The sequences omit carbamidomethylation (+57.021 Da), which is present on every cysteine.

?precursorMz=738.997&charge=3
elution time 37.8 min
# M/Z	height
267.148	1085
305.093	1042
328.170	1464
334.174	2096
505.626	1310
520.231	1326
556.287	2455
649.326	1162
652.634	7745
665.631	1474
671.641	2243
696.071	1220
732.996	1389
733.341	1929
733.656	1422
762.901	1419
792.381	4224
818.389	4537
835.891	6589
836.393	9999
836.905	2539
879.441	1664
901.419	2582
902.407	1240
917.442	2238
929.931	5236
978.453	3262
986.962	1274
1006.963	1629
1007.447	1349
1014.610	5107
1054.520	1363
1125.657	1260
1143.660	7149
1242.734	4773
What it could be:
* DSGPGMSSEALEHVFDAFYR	almost certain, 99%
Mods: none | Formula: C97H139N25O33S | Matched intensity: 56% | Bond coverage: 10 of 19 | From protein: histidine kinase (MXAN_3290, Q1D784) | Order taken from the database: D1-S2, S8-E12, F15-D16, A17-R20
Fragment ions: y(4) = 556.287; y(17) 3+ = 652.634; y(18) 3+ = 671.641; prec-H2O 3+ = 732.996; y(13) 2+ = 792.381; y(6) = 818.389; y(14) 2+ = 835.891; y(14) 2+ isotope = 836.393; y(15) 2+ = 901.419; y(7) = 917.442; y(16) 2+ = 929.931; y(17) 2+ = 978.453; y(18) 2+ = 1006.963; y(8) = 1054.520

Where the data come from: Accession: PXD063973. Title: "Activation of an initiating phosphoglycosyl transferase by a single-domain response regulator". The biological material was derived from Myxococcus xanthus DK 1622. Experimental condition: strain: DK1622 background; material: cells. Digestion was done with trypsin. Note that the data were acquired on Orbitrap Exploris 480 with HCD fragmentation.